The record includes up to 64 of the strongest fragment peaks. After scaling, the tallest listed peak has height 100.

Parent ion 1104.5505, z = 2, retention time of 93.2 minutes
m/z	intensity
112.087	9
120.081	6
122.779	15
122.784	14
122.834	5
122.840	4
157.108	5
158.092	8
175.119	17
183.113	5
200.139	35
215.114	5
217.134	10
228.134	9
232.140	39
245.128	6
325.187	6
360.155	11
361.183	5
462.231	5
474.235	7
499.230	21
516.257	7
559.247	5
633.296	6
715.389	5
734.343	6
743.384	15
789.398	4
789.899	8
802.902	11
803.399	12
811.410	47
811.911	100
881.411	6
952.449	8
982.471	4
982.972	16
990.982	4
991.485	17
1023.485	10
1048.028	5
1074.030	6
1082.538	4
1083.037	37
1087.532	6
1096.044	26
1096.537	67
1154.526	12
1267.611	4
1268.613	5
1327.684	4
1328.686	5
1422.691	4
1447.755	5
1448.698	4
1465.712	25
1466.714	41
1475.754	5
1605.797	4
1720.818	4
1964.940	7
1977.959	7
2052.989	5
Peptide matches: {"NLPFDRPTIMAAFTGNTEGR": 0.99}
Molecular formula: C96H150N28O30S | Calculated monoisotopic mass: 2207.0793 Da | Mass error: +3.2 ppm | Share of listed intensity explained: 60% | Bond coverage: 15 of 19 | Species: Influenza A | Observed mass: 2207.086 Da | Order not shown by the fragments: N1-L2, F4-D5, P7-T8, G15-N16
Interpreted peaks:
  175.119 y1
  232.140 y2
  361.183 y3
  462.231 y4
  633.296 y6
  734.343 y7
  881.411 y8
  952.449 y9
  1023.485 y10
  1154.526 y11
  1267.611 y12
  1465.712 y14
  811.410 y15^2+
  990.982 y18^2+
  228.134 b2
  325.187 b3
  743.384 b6
  1327.684 b12
  157.108 y1-18
  158.092 y1-17
  215.114 y2-17
  559.247 y5-17
  802.902 y15-17^2+
  982.471 y18-17^2+
  200.139 a2
  715.389 a6
  1096.044 parent-17^2+
  360.155 internal PFD
  516.257 internal PFDR
  112.087 R-17 immonium
  120.081 F immonium
  803.399 y15-17^2+ M+1
  1096.537 parent-17^2+ M+1
  1268.613 y12 M+1
  1328.686 b12 M+1
  1466.714 y14 M+1

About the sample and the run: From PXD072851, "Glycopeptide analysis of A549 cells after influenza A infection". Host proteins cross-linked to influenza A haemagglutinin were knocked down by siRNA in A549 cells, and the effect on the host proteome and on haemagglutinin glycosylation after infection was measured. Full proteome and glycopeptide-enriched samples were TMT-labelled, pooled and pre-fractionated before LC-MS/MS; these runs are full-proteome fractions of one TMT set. Cells lysed in strong lysis buffer, trypsin digestion, TMT labelling, glycopeptide enrichment with phenylboronic acid beads (glyco proteome), off-line pre-fractionation, nano-LC-MS/MS on Orbitrap (Q Exactive Plus / Exploris 480). Recorded for this sample: organism: Homo sapiens; influenza A virus; strain: A549; material: cells; fraction: F13. Digestion of the proteins employed trypsin. MS2 fragmentation method: HCD.